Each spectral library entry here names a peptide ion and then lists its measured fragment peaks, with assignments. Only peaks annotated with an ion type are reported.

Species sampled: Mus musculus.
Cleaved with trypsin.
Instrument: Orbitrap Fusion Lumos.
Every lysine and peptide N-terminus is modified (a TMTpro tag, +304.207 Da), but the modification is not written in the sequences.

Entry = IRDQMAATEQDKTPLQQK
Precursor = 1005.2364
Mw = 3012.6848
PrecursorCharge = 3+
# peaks
305.214,28.5 "whole tag";
418.297,7.1 "b1";
451.319,33.7 "y1";
562.350,9.6 "y2-NH3";
574.400,5.7 "b2";
579.378,21.6 "y2";
672.398,6.4 "b3-NH3";
689.425,36.5 "b3";
707.435,20.2 "y3";
820.518,6.1 "y4";
917.573,63.5 "y5";
920.530,5.9 "a5";
948.519,4.6 "b5";
1002.532,4.8 "b6-NH3";
1018.617,14.6 "y6";
1019.563,9.1 "b6";
1062.602,5.7 "a7";
1090.597,6.1 "b7";
1163.646,6.7 "a8";
1191.638,5.8 "b8";
1320.688,19.9 "b9";
1448.747,12.0 "b10";
1450.924,15.4 "y7";
1546.752,7.5 "b11-NH3";
1563.772,100.0 "b11";
1996.072,15.7 "b12";
2069.126,11.0 "a13";
2079.111,12.3 "b13-H2O";
2097.125,21.5 "b13";
2279.261,10.7 "a15";
2307.259,5.7 "b15";
2435.311,10.9 "b16";
2563.368,4.7 "b17"
Reliability: 99%

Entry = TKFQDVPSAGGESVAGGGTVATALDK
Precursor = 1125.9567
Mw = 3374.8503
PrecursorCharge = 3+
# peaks
305.213,11.8 "whole tag";
406.260,3.3 "b1";
451.318,38.8 "y1";
499.212,4.7 "internal PSAGGE";
566.344,25.1 "y2";
679.428,19.6 "y3";
750.464,25.3 "y4";
838.561,5.6 "b2";
851.512,23.1 "y5";
904.989,3.3 "b12-NH3^2";
922.547,28.8 "y6";
985.629,4.9 "b3";
1021.615,10.9 "y7";
1113.682,3.4 "b4";
1122.660,4.2 "y8";
1179.689,6.8 "y9";
1228.712,100.0 "b5";
1236.704,8.6 "y10";
1293.725,18.3 "y11";
1299.787,7.0 "a6";
1327.779,63.3 "b6";
1364.762,18.7 "y12";
1424.839,4.5 "b7";
1463.834,4.6 "y13";
1511.858,6.0 "b8";
1564.895,6.0 "b9-H2O";
1582.890,6.0 "b9";
1639.919,6.8 "b10";
1825.984,15.5 "b12";
1895.000,7.8 "b13-H2O";
1913.016,17.0 "b13";
1994.077,12.1 "b14-H2O";
2012.086,5.8 "b14";
2083.117,7.8 "b15"
Reliability: 99%